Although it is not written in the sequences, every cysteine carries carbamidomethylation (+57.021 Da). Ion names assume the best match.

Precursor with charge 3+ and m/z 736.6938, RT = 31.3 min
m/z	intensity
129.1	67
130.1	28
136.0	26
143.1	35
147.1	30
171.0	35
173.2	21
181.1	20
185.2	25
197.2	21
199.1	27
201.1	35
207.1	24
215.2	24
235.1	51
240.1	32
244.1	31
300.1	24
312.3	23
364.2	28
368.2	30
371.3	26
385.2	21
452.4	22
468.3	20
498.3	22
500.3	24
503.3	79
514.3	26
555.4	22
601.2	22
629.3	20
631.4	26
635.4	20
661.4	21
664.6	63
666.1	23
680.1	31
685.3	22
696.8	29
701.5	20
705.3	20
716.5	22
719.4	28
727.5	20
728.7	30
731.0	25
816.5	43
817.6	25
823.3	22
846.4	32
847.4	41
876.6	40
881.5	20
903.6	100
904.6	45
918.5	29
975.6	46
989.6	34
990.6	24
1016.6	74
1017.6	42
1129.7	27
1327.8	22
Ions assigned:
  147.1 y1 +K
  503.3 y5
  631.4 y6 +K
  816.5 y8 +GQ
  903.6 y9 +S
  452.4 y9^2+
  1016.6 y10 +I
  1129.7 y11 +I
  1327.8 y13 +PT
  664.6 y13^2+
  823.3 y16^2+ +DSD
  235.1 b2 +M[+15.9949]S
  364.2 b3 +E
  696.8 b13^2+
  129.1 y1-H2O
  716.5 b14-H2O^2+
  207.1 a2
  731.0 prec-H2O^3+
  817.6 y8 M+1
  904.6 y9 M+1
  1017.6 y10 M+1
Candidates, best first: {"M[+15.9949]SESLDSDPTIISGQKPGTTK": "very high, 99%"}
Modifications: oxidation on M1; Molecular formula: C91H154N24O37S; Precursor error: -1.4 ppm; Backbone bonds with an ion: 11 of 20; Measured neutral mass: 2207.060 Da

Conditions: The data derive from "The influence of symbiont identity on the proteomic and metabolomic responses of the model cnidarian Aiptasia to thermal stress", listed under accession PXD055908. Biological source: Exaiptasia diaphana. Sample details: material: host tissue fraction (symbionts removed). Digested with trypsin. Fragmentation by HCD; spectra measured on Orbitrap Fusion Lumos. Expect fragment mass errors of up to 0.5 m/z.